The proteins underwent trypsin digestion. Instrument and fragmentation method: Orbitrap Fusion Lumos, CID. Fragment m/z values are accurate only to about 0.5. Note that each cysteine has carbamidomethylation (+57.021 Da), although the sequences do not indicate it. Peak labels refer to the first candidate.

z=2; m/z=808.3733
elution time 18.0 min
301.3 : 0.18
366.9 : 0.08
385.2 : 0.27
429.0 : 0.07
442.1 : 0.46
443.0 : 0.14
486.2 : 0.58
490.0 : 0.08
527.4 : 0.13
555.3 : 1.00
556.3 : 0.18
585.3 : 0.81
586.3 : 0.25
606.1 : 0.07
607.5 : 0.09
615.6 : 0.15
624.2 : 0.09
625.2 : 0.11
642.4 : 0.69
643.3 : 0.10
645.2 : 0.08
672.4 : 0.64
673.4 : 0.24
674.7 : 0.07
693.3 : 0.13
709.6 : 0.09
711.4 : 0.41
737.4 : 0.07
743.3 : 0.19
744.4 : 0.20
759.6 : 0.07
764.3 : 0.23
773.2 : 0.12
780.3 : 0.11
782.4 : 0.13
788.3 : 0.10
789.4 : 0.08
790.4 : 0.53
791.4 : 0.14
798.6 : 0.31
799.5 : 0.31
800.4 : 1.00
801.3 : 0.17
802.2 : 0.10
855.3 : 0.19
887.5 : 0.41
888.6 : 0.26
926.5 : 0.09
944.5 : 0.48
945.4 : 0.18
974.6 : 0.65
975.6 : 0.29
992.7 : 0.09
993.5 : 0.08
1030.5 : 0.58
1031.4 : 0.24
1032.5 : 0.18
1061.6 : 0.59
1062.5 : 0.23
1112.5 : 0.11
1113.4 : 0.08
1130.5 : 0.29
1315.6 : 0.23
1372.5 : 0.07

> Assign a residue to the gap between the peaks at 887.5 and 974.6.
The gap comes to 87.1. The residue that fits is serine (S), residue mass 87.0.

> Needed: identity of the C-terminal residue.
It is lysine (K).

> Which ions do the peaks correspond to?
y3 +GPK at 301.3 | y5 +GQ at 486.2 | y7 +GE at 672.4 | y8 +A at 743.3 | y9 +G at 800.4 | y10 +S at 887.5 | y11 +S at 974.6 | y12 +S at 1061.6 | y17 2+ at 737.4 | b4 at 385.2 | b5 +G at 442.1 | b6 +L at 555.3 | b7 +S at 642.4 | b11 at 944.5 | b13 +GE at 1130.5 | b15 +GQ at 1315.6 | b16 +G at 1372.5 | y9-H2O at 782.4 | y14-H2O 2+ at 607.5 | b7-NH3 at 625.2 | b8-H2O at 711.4 | b11-H2O at 926.5 | b13-H2O at 1112.5 | a6 at 527.4 | b5 isotope at 443.0 | b6 isotope at 556.3 | b7 isotope at 643.3 | y9 isotope at 801.3 | y10 isotope at 888.6 | b11 isotope at 945.4 | y11 isotope at 975.6 | y12 isotope at 1062.5

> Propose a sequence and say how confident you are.
#1 [+27.9949]-NQGGGLSSSGAGEGQGPK (prob. 90%)

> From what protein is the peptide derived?
Bifunctional glutamate/proline--tRNA ligase (EPRS1, P07814), residues 992 to 1009.

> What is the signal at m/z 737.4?
m/z 737.4, ion y17 2+, the last 17 residues (QGGGLSSSGAGEGQGPK), charge 2+.